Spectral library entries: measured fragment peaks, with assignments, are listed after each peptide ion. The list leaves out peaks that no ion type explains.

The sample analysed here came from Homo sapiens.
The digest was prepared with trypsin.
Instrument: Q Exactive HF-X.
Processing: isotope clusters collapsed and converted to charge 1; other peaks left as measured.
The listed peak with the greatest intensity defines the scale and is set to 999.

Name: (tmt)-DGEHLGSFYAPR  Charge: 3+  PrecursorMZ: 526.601
102.055 30 immonium E
110.071 999 immonium H
112.087 46 immonium R-NH3
120.081 40 immonium F
136.076 58 immonium Y
158.092 55 y1-NH3
175.119 137 y1
230.170 349 cleaved tag
255.145 101 y2-NH3
272.171 30 y2
324.130 35 GEH internal
343.210 60 y3
345.197 20 b1
402.219 36 b2
463.230 34 b7++
503.266 89 a3
506.271 37 y4
531.261 310 b3
640.325 132 a4
668.320 180 b4
740.373 36 y6
797.394 146 y7
910.478 37 y8
Confidence: 99%

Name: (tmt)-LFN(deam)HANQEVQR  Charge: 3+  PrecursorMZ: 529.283
101.071 38 immonium Q
102.055 40 immonium E
110.071 999 immonium H
112.087 72 immonium R-NH3
120.081 349 immonium F
157.109 12 y1-H2O
158.093 76 y1-NH3
175.119 350 y1
181.109 14 HA-CO internal
209.104 16 HA internal
228.135 22 VQ internal
230.170 499 cleaved tag
243.109 45 NQ internal
286.151 74 y2-NH3
303.178 41 y2
315.259 52 a1
343.254 108 b1
362.703 26 b4-H2O++
372.152 30 NQE internal
402.246 84 y3
462.327 15 a2
490.323 83 b2
531.289 60 y4
605.351 831 b3
659.349 47 y5
714.415 84 a4
742.410 215 b4
756.363 34 y6-NH3
773.390 114 y6
827.403 14 y7-NH3
844.427 112 y7
927.489 39 b6
Confidence: 99%

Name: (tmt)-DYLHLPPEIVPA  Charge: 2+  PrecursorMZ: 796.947
102.055 34 immonium E
110.071 168 immonium H
136.076 109 immonium Y
169.097 14 y2-H2O
187.108 470 y2
230.170 171 cleaved tag
324.155 413 PPE internal
340.186 62 PEI internal
345.197 57 b1
437.240 304 LPPE internal
480.264 26 a2
484.774 22 b6++
508.261 141 b2
536.308 119 PPEIV internal
593.350 55 a3
621.344 370 b3
730.408 218 a4
758.403 999 b4
843.491 99 a5
871.487 214 b5
Confidence: 98%

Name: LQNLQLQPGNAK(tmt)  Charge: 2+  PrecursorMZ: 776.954
101.071 39 immonium Q
200.140 70 NL-CO internal
214.155 28 a2
225.123 85 b2-NH3
228.134 53 NL internal
230.170 276 cleaved tag
242.150 288 b2
243.109 60 QN internal
328.199 15 a3
338.182 14 b3-H2O
339.167 98 b3-NH3
355.235 18 LQL internal
356.193 346 b3
370.209 22 QLQ internal
376.276 217 y1
441.283 42 a4
447.313 75 y2
469.277 68 b4
561.356 36 y3
580.309 32 b5-NH3
597.335 33 b5
618.379 91 y4
698.403 23 y5-NH3
710.415 17 b6
715.430 999 y5
826.463 134 y6-NH3
843.487 56 y6
956.572 81 y7
1067.604 16 y8-NH3
1084.629 38 y8
1552.893 85 p
Confidence: 99%